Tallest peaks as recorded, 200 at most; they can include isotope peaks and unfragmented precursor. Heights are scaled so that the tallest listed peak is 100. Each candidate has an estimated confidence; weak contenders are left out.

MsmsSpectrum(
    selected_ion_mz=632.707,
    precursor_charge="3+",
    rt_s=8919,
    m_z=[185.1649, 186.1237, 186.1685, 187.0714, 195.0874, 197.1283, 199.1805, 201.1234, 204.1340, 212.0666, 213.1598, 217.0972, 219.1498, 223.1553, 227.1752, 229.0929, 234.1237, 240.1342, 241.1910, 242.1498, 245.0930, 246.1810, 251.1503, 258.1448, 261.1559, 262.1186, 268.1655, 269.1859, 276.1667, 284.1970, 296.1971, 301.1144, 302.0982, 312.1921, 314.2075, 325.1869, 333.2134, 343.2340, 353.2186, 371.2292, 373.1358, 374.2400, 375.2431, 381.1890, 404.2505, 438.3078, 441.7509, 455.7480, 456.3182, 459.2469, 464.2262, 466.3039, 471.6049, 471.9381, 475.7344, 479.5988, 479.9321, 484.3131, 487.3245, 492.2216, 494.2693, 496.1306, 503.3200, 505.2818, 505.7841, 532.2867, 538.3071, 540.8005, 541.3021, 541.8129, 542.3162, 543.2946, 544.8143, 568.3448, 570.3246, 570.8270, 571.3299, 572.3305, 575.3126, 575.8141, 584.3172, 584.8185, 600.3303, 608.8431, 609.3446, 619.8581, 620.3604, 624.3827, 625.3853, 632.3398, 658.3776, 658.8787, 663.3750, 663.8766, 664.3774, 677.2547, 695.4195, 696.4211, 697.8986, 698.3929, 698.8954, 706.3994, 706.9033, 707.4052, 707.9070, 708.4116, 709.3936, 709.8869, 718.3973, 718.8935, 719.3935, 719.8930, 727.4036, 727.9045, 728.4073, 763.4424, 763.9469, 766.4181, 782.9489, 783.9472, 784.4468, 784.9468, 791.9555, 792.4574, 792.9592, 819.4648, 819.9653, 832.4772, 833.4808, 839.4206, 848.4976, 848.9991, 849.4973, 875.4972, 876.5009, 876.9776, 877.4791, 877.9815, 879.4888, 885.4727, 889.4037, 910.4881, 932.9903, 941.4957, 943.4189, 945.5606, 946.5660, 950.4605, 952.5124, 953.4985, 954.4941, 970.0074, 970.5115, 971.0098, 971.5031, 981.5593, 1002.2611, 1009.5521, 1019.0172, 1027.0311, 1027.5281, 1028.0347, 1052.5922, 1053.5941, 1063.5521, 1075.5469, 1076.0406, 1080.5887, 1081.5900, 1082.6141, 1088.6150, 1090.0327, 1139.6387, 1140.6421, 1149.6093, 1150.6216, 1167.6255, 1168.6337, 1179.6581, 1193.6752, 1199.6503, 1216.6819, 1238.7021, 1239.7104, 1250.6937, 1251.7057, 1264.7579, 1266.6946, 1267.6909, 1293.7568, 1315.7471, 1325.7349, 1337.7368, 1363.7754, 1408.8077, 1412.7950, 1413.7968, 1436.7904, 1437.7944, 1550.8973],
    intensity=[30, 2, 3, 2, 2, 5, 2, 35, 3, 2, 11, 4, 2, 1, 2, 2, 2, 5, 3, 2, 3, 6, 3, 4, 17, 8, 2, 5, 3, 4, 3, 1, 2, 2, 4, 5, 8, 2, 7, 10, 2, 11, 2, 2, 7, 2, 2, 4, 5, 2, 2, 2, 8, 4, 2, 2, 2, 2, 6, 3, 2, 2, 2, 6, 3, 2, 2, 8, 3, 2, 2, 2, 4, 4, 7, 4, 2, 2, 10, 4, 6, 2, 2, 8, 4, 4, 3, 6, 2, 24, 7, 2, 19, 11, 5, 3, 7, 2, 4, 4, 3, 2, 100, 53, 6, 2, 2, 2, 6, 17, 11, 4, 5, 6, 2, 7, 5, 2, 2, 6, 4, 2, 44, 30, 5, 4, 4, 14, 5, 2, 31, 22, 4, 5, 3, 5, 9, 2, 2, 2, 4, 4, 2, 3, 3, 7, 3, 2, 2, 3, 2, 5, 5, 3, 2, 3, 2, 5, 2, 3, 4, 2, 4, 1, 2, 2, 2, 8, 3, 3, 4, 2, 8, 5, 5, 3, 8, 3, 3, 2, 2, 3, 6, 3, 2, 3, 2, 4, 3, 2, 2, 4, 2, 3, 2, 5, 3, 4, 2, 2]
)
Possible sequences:
1. SLLGLPVQGRPAGFVASVK [secure]
Modifications: none | Monoisotopic mass: 1895.0993 Da | Matched intensity: 44% | Backbone bonds with an ion: 12 of 18 | Protein: Sulfate transporter family protein (CT0714, Q8KEH5) | Protein's organism: Chlorobaculum tepidum | Measured neutral mass: 1895.099 Da | Residues the ladder does not order: S1-L2, G9-R10, P11-F14, V18-K19
Fragment annotation:
- y2, 246.1810
- y3, 333.2134
- y4, 404.2505
- y5, 503.3200
- y9, 875.4972
- y11, 1088.6150
- y11(2+), 544.8143
- y12, 1216.6819
- y12(2+), 608.8431
- y13, 1315.7471
- y13(2+), 658.3776
- y14, 1412.7950
- y14(2+), 706.9033
- y15(2+), 763.4424
- y16(2+), 791.9555
- y17(2+), 848.4976
- b2, 201.1234
- b3, 314.2075
- b4, 371.2292
- b5, 484.3131
- y12-NH3, 1199.6503
- y12-NH3(2+), 600.3303
- y14-H2O(2+), 697.8986
- y16-H2O(2+), 782.9489
- b3-H2O, 296.1971
- b4-H2O, 353.2186
- b5-H2O, 466.3039
- a4, 343.2340
- a5, 456.3182
- internal-PV, 197.1283
- internal-LL-CO, 199.1805
- internal-LL, 227.1752
- internal-VAS-H2O, 240.1342
- internal-VAS, 258.1448
- internal-GLP, 268.1655
- internal-LLG, 284.1970
- internal-PVQ, 325.1869
- internal-PVQGR, 538.3071
- internal-PAGFVA, 543.2946
- y12(2+) M+1, 609.3446
- y13(2+) M+1, 658.8787
- y14(2+) M+1, 707.4052
- y14(2+) M+2, 707.9070
- y14(2+) M+3, 708.4116
- y15(2+) M+1, 763.9469
- y16(2+) M+1, 792.4574
- y16(2+) M+2, 792.9592
- y17(2+) M+1, 848.9991
- y17(2+) M+2, 849.4973
- y9 M+1, 876.5009
- y14 M+1, 1413.7968
Likely co-fragmented peptide: LVFNNGEDALQSVGHIHAHLIGGK/4 at m/z 632.33, with y2 204.1340, b2 213.1598, y3 261.1559, y4 374.2400, y5 487.3245, y6 624.3827, y7 695.4195, y8 832.4772, b8 889.4037, y9 945.5606, y11 1139.6387, y13 1325.7349

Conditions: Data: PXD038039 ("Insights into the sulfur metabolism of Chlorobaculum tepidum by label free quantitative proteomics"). The sample was taken from Chlorobaculum tepidum TLS. Experimental condition: material: whole cell lysate; time: 40 hours post incubation. Digestion enzyme: trypsin. The method of fragmentation was HCD.